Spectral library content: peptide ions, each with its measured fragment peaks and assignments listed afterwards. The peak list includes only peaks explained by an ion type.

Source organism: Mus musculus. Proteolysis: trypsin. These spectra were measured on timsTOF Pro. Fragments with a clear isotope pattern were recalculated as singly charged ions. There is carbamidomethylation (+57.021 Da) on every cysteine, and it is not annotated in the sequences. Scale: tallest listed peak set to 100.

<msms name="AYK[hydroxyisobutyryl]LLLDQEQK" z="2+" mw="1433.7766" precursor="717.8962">
<productMz>258.143 372.187 449.240 532.273 534.328 562.325 572.295 604.370 630.273 647.300 675.406 682.383 760.382 788.490 856.439 873.469 903.522 986.554 1031.568 1160.618 1200.687 1288.688</productMz>
<intensity>3 3 43 9 5 22 3 4 12 30 24 11 59 9 3 100 5 86 8 7 68 5</intensity>
<annotation>"y2-NH3" "y6-NH3 2+" "b3" "y4" "a4" "b4" "b9-NH3 2+" "internal YK[hydroxyisobutyryl]LL" "y5-NH3" "y5" "b5" "y10 2+" "y6" "b6" "y7-NH3" "y7" "b7" "y8" "b8" "b9" "y9" "b10"</annotation>
</msms>
Posterior probability: 90%

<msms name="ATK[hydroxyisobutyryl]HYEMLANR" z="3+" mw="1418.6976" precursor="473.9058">
<productMz>344.173 360.199 445.212 453.242 517.249 524.284 604.325 687.340 816.387 879.407 896.423 947.429 1033.490 1060.516 1230.606 1247.616 1331.652 1348.670 1419.704</productMz>
<intensity>1 12 1 2 3 5 20 2 14 1 2 5 3 3 8 18 2 15 100</intensity>
<annotation>"b5 2+" "y3" "internal EMLA" "internal TK[hydroxyisobutyryl]H" "y8 2+" "b4" "y5" "b5" "b6" "y7-NH3" "y7" "b7" "y8" "b8" "y9-NH3" "y9" "y10-NH3" "y10" "precursor"</annotation>
</msms>
Posterior probability: 85%